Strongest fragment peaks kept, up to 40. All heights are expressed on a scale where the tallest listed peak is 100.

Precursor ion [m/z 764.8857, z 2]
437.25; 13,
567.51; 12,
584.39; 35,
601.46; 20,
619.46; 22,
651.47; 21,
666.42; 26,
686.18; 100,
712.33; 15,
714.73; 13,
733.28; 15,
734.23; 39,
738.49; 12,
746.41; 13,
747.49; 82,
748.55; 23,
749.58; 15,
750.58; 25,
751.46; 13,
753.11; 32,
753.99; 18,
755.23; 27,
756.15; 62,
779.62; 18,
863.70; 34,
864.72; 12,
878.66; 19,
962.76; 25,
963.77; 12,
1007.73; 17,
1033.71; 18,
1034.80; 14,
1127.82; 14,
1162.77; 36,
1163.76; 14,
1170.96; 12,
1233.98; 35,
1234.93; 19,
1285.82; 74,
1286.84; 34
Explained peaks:
* 651.47 = y_5
* 750.58 = y_6 +V
* 863.70 = y_7 +L
* 962.76 = y_8 +V
* 1033.71 = y_9 +A
* 1162.77 = y_10 +E
* 1233.98 = y_11 +A
* 686.18 = y_12++ +H
* 714.73 = y_13++ +G
* 567.51 = b_6
* 666.42 = b_7 +V
* 779.62 = b_8 +L
* 878.66 = b_9 +V
* 1007.73 = b_10 +E
* 1285.82 = b_12 +YD
* 756.15 = parent-H2O++
* 751.46 = y_6 iso1
* 864.72 = y_7 iso1
* 963.77 = y_8 iso1
* 1034.80 = y_9 iso1
* 1163.76 = y_10 iso1
* 1234.93 = y_11 iso1
* 1286.84 = b_12 iso1
Plausible peptides: {"TGHAEAVLVEYDPK": "99%"}
Mods: none
Chemical formula: C68H105N17O23
Precursor mass error: -0.0 ppm
Share of listed intensity explained: 62%
Precursor neutral mass: 1527.757 Da

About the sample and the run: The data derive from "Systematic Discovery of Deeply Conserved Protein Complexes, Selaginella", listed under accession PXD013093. Material from Selaginella moellendorffii was analysed. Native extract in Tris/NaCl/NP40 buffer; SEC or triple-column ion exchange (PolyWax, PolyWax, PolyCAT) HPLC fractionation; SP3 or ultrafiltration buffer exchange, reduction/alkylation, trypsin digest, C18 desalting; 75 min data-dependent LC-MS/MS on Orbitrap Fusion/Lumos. Sample conditions: run type: fraction series; material: green tissue; extract: native protein extract, size exclusion chromatography; fraction: SEC fraction 26. Digestion protease: trypsin. The instrument used was Orbitrap Fusion Lumos. Fragment m/z values are accurate only to about 0.5.